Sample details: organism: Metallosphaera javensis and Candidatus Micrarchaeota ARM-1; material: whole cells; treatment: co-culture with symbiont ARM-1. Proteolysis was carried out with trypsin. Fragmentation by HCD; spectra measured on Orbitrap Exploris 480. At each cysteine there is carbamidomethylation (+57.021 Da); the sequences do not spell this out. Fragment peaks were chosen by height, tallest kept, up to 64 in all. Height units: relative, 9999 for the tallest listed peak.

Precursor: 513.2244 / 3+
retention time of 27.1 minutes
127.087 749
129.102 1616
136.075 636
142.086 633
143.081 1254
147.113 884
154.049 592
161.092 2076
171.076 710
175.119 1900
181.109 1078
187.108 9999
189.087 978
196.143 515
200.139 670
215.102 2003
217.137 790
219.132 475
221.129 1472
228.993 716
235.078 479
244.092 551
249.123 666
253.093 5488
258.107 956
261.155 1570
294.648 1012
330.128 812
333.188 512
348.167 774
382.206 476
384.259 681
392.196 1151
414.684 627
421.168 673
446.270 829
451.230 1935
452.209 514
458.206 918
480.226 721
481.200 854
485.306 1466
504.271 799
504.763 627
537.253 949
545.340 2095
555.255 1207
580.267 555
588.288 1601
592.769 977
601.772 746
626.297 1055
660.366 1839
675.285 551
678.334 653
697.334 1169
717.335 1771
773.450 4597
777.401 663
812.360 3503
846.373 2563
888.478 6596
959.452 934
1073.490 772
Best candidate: TSM[+15.9949]ENIEEHFER
Estimated confidence: confident
Modified residues: oxidation on M3 | Molecular formula: C63H96N18O25S | Error: -0.1 ppm | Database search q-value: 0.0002 | Order not shown by the fragments: T1-S2, F10-E11
Assigned peaks:
161.09  a2
171.08  b2-H2O
175.12  y1
189.09  b2
294.65  y4++
414.68  y6-H2O++
451.23  y3
480.23  y7++
537.25  y8++
588.29  y4
592.77  y9-H2O++
601.77  y9++
675.29  y10++
717.34  y5
846.37  y6
959.45  y7
1073.49  y8